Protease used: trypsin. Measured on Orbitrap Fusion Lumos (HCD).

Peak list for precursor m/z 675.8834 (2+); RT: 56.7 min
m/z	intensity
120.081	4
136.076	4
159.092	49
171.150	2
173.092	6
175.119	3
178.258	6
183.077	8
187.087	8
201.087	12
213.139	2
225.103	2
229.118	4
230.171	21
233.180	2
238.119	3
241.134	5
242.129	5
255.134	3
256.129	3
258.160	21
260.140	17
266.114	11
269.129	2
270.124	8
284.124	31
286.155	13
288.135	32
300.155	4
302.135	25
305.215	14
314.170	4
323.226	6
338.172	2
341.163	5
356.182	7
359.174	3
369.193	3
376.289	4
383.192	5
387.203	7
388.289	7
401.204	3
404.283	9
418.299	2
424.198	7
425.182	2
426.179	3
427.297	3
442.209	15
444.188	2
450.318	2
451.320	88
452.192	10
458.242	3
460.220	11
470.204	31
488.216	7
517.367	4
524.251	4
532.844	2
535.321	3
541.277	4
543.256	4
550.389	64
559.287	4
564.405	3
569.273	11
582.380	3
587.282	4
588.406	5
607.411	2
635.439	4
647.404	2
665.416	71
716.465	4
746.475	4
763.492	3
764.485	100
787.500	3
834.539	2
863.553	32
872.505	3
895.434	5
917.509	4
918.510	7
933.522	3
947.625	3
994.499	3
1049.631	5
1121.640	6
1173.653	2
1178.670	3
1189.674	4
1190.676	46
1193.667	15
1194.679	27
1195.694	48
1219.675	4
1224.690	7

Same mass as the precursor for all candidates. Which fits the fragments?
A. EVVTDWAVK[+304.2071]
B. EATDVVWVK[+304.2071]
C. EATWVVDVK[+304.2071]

C
b and y ions that find a matching peak: 3 for A, 5 for B and 10 for C.

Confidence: 99%
Fragment annotation:
- immonium W, 159.092
- a2, 173.092
- b2-H2O, 183.077
- b2, 201.087
- int WV-CO, 258.160
- int TW-CO, 260.140
- int TW-H2O, 270.124
- b3-H2O, 284.124
- int WV, 286.155
- int TW, 288.135
- b3, 302.135
- tag ion, 305.215
- int VVD, 314.170
- int ATW-H2O, 341.163
- int ATW, 359.174
- int TWV-H2O, 369.193
- int TWV, 387.203
- y1, 451.320
- int ATWV, 458.242
- a4, 460.220
- b4-H2O, 470.204
- b4, 488.216
- y2, 550.389
- a5, 559.287
- b5-H2O, 569.273
- b5, 587.282
- y3-H2O, 647.404
- y3, 665.416
- y4-H2O, 746.475
- y4, 764.485
- y5, 863.553
- y6, 1049.631